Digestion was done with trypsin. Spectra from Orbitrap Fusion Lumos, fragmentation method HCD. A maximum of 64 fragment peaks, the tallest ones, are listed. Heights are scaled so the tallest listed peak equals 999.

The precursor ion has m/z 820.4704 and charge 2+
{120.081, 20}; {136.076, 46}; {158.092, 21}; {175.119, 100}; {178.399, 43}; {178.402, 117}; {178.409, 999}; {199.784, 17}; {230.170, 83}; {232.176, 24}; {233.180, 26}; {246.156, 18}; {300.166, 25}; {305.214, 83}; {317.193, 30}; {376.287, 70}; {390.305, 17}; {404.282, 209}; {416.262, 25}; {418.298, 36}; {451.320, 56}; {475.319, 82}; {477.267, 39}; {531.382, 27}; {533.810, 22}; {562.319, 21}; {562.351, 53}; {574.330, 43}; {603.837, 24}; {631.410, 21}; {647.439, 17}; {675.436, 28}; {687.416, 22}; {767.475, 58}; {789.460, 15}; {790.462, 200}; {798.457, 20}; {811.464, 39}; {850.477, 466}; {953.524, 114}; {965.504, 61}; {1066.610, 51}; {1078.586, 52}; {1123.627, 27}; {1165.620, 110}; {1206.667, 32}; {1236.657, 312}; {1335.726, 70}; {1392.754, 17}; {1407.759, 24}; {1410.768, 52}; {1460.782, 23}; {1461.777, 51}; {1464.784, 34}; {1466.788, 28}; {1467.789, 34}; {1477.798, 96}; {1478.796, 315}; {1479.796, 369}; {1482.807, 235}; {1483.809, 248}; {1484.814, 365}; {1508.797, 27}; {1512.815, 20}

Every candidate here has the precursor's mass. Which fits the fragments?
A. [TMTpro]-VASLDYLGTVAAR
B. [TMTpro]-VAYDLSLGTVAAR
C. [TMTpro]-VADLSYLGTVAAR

A
The b and y ion matches total 19 for A, 13 for B and 15 for C.

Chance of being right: 99%
Interpreted peaks: imm Y (136.076), y1-NH3 (158.092), y1 (175.119), y2 (246.156), y3-NH3 (300.166), whole tag (305.214), y3 (317.193), a1 (376.287), b1 (404.282), y4 (416.262), b2 (475.319), b3 (562.351), y6 (574.330), a4 (647.439), b4 (675.436), y7 (687.416), b5 (790.462), prec-H2O^2+ (811.464), y8 (850.477), b6 (953.524), y9 (965.504), b7 (1066.610), y10 (1078.586), b8 (1123.627), y11 (1165.620), b9-H2O (1206.667), y12 (1236.657)